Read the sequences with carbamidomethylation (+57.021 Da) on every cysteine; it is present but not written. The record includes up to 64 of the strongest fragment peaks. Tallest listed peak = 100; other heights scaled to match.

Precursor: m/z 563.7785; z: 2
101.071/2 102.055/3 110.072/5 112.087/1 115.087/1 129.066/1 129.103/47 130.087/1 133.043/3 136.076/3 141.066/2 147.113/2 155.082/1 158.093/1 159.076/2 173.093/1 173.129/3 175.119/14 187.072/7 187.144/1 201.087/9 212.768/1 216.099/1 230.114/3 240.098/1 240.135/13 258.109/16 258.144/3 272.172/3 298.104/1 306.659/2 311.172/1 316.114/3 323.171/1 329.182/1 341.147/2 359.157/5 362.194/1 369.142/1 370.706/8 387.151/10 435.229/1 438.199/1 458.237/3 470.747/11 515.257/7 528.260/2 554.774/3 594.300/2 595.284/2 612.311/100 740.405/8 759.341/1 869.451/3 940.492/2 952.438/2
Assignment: ADAEKPGPADR
Est. probability: 99%
Monoisotopic mass: 1125.5415 Da
Precursor error: +0.9 ppm
Matched intensity: 47%
Backbone bonds with an ion: 8 of 10
Observed mass: 1125.542 Da
Specificity: one end was not made by the enzyme
Residues the ladder does not order: P8-D10
Assignments:
101.071/2(?) 102.055/3(imm. E) 110.072/5(?) 112.087/1(imm. R-NH3) 115.087/1(?) 129.066/1(?) 129.103/47(?) 130.087/1(?) 133.043/3(?) 136.076/3(?) 141.066/2(?) 147.113/2(?) 155.082/1(internal PG) 158.093/1(y1-NH3) 159.076/2(a2) 173.093/1(internal AE-CO) 173.129/3(?) 175.119/14(y1) 187.072/7(b2) 187.144/1(?) 201.087/9(internal AE) 212.768/1(?) 216.099/1(?) 230.114/3(a3) 240.098/1(b3-H2O) 240.135/13(internal EK-H2O) 258.109/16(b3) 258.144/3(internal EK) 272.172/3(?) 298.104/1(internal DAE-H2O) 306.659/2(y6^2+) 311.172/1(internal AEK-H2O) 316.114/3(internal DAE) 323.171/1(internal PGPA) 329.182/1(internal AEK) 341.147/2(internal GPAD) 359.157/5(a4) 362.194/1(y7-NH3^2+) 369.142/1(b4-H2O) 370.706/8(y7^2+) 387.151/10(b4) 435.229/1(y8^2+) 438.199/1(internal PGPAD) 458.237/3(y4) 470.747/11(y9^2+) 515.257/7(y5) 528.260/2(y10^2+) 554.774/3(prec-H2O^2+) 594.300/2(y6-H2O) 595.284/2(y6-NH3) 612.311/100(?) 740.405/8(y7) 759.341/1(?) 869.451/3(y8) 940.492/2(y9) 952.438/2(b10)

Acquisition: The origin of the sample is Mus musculus. Sample details: strain: T. gondii ME49 expressing GFP and luciferase; material: bone marrow-derived dendritic cells; treatment: Toxoplasma gondii infection; time: 2 h post-infection. Protein cleavage by trypsin. The instrument in this experiment was Q Exactive HF; ions were fragmented by HCD.